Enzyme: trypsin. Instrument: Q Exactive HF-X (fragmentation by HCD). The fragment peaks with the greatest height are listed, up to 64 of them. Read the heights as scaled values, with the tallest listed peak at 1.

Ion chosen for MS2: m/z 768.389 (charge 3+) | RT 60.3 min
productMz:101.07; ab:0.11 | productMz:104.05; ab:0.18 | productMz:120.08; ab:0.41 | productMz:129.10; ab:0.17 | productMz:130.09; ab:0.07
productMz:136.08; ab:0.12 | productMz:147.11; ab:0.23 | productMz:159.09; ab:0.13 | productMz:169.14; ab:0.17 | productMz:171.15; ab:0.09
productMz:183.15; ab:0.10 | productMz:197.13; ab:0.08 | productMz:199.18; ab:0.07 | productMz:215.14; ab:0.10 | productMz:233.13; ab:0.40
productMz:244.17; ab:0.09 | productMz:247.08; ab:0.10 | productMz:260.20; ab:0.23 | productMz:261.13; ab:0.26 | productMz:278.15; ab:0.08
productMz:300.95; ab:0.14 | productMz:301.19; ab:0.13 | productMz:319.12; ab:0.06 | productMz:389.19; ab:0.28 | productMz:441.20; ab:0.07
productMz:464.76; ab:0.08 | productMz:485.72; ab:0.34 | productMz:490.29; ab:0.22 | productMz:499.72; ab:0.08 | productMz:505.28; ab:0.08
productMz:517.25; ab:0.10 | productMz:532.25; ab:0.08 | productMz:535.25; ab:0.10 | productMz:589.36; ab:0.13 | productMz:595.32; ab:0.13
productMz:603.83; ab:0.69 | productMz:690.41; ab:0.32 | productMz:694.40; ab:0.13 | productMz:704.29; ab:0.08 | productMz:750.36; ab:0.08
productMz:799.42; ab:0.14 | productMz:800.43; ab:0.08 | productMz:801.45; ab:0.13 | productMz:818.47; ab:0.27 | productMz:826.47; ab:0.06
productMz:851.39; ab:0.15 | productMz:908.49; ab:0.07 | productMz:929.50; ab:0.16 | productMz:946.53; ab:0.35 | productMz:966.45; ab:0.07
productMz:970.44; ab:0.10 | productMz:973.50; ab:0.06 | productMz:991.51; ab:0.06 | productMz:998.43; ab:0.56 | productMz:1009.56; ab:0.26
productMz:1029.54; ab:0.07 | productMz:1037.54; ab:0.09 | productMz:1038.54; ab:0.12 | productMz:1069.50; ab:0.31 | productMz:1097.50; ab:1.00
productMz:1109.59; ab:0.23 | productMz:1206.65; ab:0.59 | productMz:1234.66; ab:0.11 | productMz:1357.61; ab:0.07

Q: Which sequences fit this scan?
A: MDWDRFFVPYQQTVTELK (prob. 0.99)

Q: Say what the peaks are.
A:
101.07,imm Q
104.05,imm M
120.08,imm F
129.10,y1-H2O
130.09,y1-NH3
136.08,imm Y
147.11,y1
159.09,imm W
169.14,int. VP-CO
197.13,int. VP
233.13,int. PY-CO
247.08,b2
260.20,y2
261.13,int. PY
389.19,int. PYQ
464.76,y8-H2O^2
490.29,y4
499.72,b7^2
517.25,int. PYQQ
589.36,y5
595.32,y10-NH3^2
603.83,y10^2
690.41,y6
704.29,b5
800.43,y13^2
801.45,y7-NH3
818.47,y7
929.50,y8-NH3
946.53,y8
970.44,a7
998.43,b7
1069.50,a8
1097.50,b8
1109.59,y9
1206.65,y10
1357.61,b10

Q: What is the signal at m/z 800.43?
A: For m/z 800.43, the assignment is y13^2: the last 13 residues (FFVPYQQTVTELK), charge 2+.